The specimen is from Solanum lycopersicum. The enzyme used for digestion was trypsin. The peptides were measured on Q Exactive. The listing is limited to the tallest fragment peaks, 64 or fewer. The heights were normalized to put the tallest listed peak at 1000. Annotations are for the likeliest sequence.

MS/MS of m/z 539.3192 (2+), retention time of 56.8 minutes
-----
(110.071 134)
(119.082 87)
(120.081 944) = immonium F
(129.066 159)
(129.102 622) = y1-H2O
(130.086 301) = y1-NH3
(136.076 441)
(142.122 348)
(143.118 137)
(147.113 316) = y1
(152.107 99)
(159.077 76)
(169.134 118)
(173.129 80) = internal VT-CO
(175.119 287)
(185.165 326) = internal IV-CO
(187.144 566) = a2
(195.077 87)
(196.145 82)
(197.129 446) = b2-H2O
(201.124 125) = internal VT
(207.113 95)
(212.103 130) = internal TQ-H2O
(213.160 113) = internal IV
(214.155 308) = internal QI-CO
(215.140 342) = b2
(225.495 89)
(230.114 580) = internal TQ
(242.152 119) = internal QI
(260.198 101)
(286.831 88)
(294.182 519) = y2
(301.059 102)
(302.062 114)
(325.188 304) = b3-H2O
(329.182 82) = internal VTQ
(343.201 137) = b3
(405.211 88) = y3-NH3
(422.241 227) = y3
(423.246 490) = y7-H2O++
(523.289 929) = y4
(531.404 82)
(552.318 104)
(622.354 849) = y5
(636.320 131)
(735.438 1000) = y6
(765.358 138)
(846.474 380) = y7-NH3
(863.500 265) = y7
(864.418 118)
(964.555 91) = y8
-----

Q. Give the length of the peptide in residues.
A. 9 residues long.

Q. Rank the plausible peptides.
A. LTQIVTQFK
Probability: 99%

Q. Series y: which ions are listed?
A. y1, y2, y3, y4, y5, y6, y7 and y8.

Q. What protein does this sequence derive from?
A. Eukaryotic translation initiation factor 5B (LOC101254977, A0A3Q7G764), residues 720 to 728 (not unique: other genes encoding it, 2).

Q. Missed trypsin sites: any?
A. Zero.

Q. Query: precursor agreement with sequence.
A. The calculated m/z equals 539.3188; accordingly, the error equals +0.8 ppm.